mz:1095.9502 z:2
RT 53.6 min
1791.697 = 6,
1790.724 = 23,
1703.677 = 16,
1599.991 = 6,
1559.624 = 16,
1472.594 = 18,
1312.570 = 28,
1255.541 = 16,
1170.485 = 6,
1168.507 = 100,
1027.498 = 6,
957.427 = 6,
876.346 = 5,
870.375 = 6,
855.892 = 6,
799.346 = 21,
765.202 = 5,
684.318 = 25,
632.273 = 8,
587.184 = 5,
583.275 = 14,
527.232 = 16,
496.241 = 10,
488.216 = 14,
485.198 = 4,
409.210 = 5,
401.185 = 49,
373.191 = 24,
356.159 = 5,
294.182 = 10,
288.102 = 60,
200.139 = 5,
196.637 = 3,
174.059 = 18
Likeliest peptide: [Acetyl]-MNISGSSC[Carbamidomethyl]GSPNSADTSSDFK (99%)
Elemental formula: C86H135N25O38S2 | Species: Homo sapiens | Order not fixed by the main ion series: G5-S6, P11-N12, F20-K21
Fragment matches: 174.059 b1; 288.102 b2; 294.182 y2; 356.159 int(GSPN); 373.191 a3; 401.185 b3; 409.210 y3; 485.198 int(PNSAD); 488.216 b4; 496.241 y4; 527.232 b5-H2O; 583.275 y5; 632.273 b6; 684.318 y6; 799.346 y7; 870.375 y8; 957.427 y9; 1168.507 y11; 1255.541 y12; 1312.570 y13; 1472.594 y14; 1559.624 y15; 1703.677 y17; 1790.724 y18

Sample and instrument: This sample is of Homo sapiens origin. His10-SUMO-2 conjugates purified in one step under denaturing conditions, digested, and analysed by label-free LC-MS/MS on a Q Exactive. Sample conditions: strain: U2OS; treatment: untreated; time: 0 h; extract: His10-SUMO-2 conjugate purification (denaturing). The peptides result from digestion with trypsin. The fragmentation method was HCD.